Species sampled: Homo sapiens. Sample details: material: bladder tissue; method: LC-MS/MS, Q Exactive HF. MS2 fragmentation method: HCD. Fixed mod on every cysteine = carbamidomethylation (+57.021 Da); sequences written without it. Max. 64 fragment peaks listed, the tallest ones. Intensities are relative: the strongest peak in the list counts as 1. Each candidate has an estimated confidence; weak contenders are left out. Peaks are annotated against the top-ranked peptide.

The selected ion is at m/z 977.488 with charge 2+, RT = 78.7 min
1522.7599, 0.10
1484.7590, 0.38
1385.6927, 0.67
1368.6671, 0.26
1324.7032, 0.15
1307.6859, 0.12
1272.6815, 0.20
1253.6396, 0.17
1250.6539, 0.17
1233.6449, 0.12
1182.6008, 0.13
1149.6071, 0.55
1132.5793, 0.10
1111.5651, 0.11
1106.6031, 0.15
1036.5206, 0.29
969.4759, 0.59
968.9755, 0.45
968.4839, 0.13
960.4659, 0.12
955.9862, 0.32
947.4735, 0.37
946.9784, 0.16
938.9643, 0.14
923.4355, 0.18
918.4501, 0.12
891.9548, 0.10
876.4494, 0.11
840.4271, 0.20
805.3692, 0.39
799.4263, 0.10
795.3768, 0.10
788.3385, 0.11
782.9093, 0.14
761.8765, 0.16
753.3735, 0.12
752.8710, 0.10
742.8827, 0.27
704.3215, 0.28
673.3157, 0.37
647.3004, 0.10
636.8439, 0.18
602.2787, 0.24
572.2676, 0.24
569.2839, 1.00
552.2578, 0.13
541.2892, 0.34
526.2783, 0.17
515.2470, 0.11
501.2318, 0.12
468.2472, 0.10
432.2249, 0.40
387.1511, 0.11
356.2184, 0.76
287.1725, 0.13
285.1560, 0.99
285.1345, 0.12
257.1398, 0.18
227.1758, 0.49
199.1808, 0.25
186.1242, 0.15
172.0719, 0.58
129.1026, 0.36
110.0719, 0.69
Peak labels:
ion	m/z
y6	647.3004
y7	704.3215
y8	805.3692
y9	918.4501
y13	1385.6927
y14	1522.7599
y14++	761.8765
y16++	891.9548
b1	172.0719
b2	285.1560
b3	432.2249
b4	569.2839
b6	795.3768
b7	923.4355
b8	1036.5206
b9	1149.6071
b10	1250.6539
b11	1307.6859
b13++	782.9093
b14++	840.4271
y8-NH3	788.3385
y13-NH3	1368.6671
y14-H2O++	752.8710
b4-NH3	552.2578
b9-NH3	1132.5793
a4	541.2892
p-H2O++	968.4839
p-NH3++	968.9755
internal GK	186.1242
internal LI-CO	199.1808
internal LI	227.1758
internal FH-CO	257.1398
internal FH	285.1345
internal TGK	287.1725
internal EDAA	387.1511
internal PEQL	468.2472
imm(H)	110.0719
y14-H2O++ isotope	753.3735
p-NH3++ isotope	969.4759
Peptide call: [Carbamyl]-QLFHPEQLITGKEDAAN
Reliability: 50%
Competing matches: [Carbamyl]-QIFHPEQLITGKEDAAN 50%
Mass alone cannot separate the I and L versions.